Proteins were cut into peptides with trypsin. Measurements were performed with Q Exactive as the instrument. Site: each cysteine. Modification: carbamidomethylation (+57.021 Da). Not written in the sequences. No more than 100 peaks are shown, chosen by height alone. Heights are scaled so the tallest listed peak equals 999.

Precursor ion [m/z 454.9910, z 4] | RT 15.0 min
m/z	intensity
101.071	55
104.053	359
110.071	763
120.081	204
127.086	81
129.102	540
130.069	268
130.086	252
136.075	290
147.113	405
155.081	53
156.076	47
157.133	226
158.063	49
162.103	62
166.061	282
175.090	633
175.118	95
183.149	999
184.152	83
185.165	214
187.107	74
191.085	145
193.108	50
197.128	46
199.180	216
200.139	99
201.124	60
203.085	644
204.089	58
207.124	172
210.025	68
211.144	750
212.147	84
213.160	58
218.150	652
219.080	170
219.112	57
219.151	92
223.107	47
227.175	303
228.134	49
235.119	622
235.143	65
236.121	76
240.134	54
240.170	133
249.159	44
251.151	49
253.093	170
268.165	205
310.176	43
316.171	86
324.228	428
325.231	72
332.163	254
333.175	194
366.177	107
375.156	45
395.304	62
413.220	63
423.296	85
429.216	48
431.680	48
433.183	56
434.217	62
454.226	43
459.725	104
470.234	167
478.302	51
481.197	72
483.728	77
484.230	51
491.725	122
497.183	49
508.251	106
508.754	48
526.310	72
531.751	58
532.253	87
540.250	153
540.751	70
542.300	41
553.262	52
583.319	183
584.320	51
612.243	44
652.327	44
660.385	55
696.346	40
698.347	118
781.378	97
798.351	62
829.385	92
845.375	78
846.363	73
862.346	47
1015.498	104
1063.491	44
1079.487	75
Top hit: M[+15.9949]AIPLLVPHMN[+0.9840]LHDAK (medium, 80%) / MAIPLLVPHM[+15.9949]N[+0.9840]LHDAK (very low, 15%)
Localization is not certain.
Identified fragments (best match): Imm-M (104.053) | Imm-H (110.071) | y1-H2O (129.102) | y1-NH3 (130.086) | y1 (147.113) | b2-CH4SO (155.081) | a2 (191.085) | y2-H2O (200.139) | y2-NH3 (201.124) | y2 (218.150) | b2 (219.080) | y2 iso1 (219.151) | b3-CH4SO (268.165) | internal IPL (324.228) | internal IPL iso1 (325.231) | b3 (332.163) | y3 (333.175) | internal N[+0.9840]LH (366.177) | internal PLLV (423.296) | b4 (429.216) | y4 (470.234) | b5-CH4SO (478.302) | y8²⁺ (483.728) | y8²⁺ iso1 (484.230) | y9²⁺ (532.253) | b5 (542.300) | y5 (583.319) | y5 iso1 (584.320) | y6 (698.347) | y7 (829.385) | y9 (1063.491)